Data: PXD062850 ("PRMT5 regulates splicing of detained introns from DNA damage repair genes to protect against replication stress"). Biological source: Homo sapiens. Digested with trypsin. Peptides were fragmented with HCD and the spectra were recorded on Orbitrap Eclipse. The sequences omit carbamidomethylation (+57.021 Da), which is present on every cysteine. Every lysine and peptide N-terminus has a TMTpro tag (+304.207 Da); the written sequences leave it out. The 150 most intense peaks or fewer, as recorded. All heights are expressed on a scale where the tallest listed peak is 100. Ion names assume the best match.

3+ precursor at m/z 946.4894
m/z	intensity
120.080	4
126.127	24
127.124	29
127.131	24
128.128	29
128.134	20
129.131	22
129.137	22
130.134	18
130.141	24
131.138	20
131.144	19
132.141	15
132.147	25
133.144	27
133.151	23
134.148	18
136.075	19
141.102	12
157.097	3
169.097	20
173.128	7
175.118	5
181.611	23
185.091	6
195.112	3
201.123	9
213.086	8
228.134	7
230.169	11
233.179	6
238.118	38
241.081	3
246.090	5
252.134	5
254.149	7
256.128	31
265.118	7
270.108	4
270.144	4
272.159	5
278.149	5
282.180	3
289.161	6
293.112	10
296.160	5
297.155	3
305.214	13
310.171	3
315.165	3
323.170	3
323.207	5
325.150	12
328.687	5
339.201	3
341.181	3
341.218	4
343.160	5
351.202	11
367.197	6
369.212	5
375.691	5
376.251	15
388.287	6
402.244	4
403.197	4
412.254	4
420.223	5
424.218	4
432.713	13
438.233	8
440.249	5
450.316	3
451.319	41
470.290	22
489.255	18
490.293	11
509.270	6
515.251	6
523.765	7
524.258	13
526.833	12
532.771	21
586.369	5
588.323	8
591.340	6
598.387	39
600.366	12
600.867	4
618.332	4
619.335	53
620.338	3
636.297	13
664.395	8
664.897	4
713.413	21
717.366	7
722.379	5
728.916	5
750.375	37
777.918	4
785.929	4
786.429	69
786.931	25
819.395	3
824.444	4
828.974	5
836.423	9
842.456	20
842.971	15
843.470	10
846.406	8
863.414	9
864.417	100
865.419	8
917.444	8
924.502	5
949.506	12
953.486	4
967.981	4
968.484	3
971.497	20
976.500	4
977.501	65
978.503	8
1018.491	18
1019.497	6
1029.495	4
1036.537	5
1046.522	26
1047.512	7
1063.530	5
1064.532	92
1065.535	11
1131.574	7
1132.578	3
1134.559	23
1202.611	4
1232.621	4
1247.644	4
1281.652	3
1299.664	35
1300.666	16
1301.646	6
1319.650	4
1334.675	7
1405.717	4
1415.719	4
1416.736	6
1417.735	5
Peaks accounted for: 451.319: y1 +K, 598.387: y2 +F, 713.413: y3 +D, 842.456: y4 +E, 971.497: y5 +E, 1134.559: y6 +Y, 1247.644: y7 +L, 1334.675: y8 +S, 1405.717: y9 +A, 376.251: b1 +A, 490.293: b2 +N, 619.335: b3 +E, 750.375: b4 +M, 864.417: b5 +N, 977.501: b6 +I, 1064.532: b7 +S, 1232.621: b9 +PA, 1319.650: b10 +S, 824.444: y4-H2O, 953.486: y5-H2O, 846.406: b5-H2O, 1046.522: b7-H2O, 1047.512: b7-NH3, 1301.646: b10-H2O, 1415.719: b11-NH3, 591.340: a3, 722.379: a4, 836.423: a5, 949.506: a6, 1036.537: a7, 141.102: internal PA-CO, 157.097: internal SP-CO, 169.097: internal PA, 173.128: internal IS-CO, 185.091: internal SP, 201.123: internal IS, 228.134: internal NI, 238.118: internal SPA-H2O, 246.090: internal MN, 254.149: internal ASL-H2O, 256.128: internal SPA, 265.118: internal YE-CO, 272.159: internal ASL, 293.112: internal YE, 297.155: internal NIS-H2O, 315.165: internal NIS, 343.160: internal SPAS, 369.212: internal ISPA, 440.249: internal PASLA, 120.080: imm. F, 136.075: imm. Y, 305.214: cleaved tag, 126.127: tag reporter, 127.124: tag reporter, 127.131: tag reporter, 128.128: tag reporter, 128.134: tag reporter, 129.131: tag reporter, 129.137: tag reporter, 130.134: tag reporter, 130.141: tag reporter, 131.138: tag reporter, 131.144: tag reporter, 132.141: tag reporter, 132.147: tag reporter, 133.144: tag reporter, 133.151: tag reporter, 134.148: tag reporter, 620.338: b3 13C, 865.419: b5 13C, 978.503: b6 13C, 1065.535: b7 13C
Sequence: ANEMNISPASLASLYEEDFK [99%]
Modifications: only the fixed ones
Formula: C113[13C]14H199N25[15N]4O41S
Calculated mass: 2836.4450 Da
Mass error: +0.5 ppm
Explained intensity: 66%
Bond coverage: 18 of 19
Species: Homo sapiens
Another precursor seems to contribute: KSDLFQEDLYPPTAGPDPALTAEEWLGGR (4+, m/z 946.24): 175.118: y1, 289.161: y3, 402.244: y4, 588.323: y5, 717.366: y6, 917.444: y8, 1018.491: y9, 1131.574: y10, 1202.611: y11, 1299.664: y12